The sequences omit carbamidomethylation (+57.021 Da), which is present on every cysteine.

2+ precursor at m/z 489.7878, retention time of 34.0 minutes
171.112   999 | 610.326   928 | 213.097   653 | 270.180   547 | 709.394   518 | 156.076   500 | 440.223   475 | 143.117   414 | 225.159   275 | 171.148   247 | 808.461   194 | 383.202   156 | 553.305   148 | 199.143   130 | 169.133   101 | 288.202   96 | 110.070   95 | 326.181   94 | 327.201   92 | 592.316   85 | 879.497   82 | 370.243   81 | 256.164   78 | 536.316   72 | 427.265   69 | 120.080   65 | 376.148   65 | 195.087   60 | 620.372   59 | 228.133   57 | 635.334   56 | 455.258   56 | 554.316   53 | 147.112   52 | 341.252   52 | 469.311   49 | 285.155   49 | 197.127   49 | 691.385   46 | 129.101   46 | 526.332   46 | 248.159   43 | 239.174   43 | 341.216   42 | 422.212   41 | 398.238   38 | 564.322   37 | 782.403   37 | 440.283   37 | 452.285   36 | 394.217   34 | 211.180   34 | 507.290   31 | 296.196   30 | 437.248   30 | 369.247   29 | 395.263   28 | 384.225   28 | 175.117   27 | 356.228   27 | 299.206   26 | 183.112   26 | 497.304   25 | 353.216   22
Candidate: VAVVGLGGLGH
ID confidence: almost certain, 99%
Alternative assignments: none
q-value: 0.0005
Protein: Alcohol dehydrogenase GroES domain protein (Fjoh_3293, A5FER6)
Position in protein: 181-191
Organism: Flavobacterium johnsoniae
Observed mass: 977.561 Da
Termini: one end was not made by the enzyme
Assigned peaks: H immonium = 110.070 | a2 = 143.117 | y1 = 156.076 | b2 = 171.112 | internal-VV-CO = 171.148 | y2-H2O = 195.087 | internal-VV = 199.143 | y2 = 213.097 | internal-GLG = 228.133 | internal-VVG = 256.164 | b3 = 270.180 | internal-GLGG = 285.155 | y3 = 326.181 | internal-AVVG = 327.201 | internal-LGGL = 341.216 | a4 = 341.252 | b4 = 369.247 | y4 = 383.202 | y5 = 440.223 | y6 = 553.305 | y7 = 610.326 | y8 = 709.394 | y9 = 808.461 | y10 = 879.497

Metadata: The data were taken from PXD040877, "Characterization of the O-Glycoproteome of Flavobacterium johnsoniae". Organism: Flavobacterium johnsoniae UW101. Sample conditions: strain: UW101; material: soluble fraction; extract: SDS-PAGE gel bands, trypsin digest. The digesting enzyme was trypsin. The mass spectrometer used for acquisition was Orbitrap Fusion Lumos.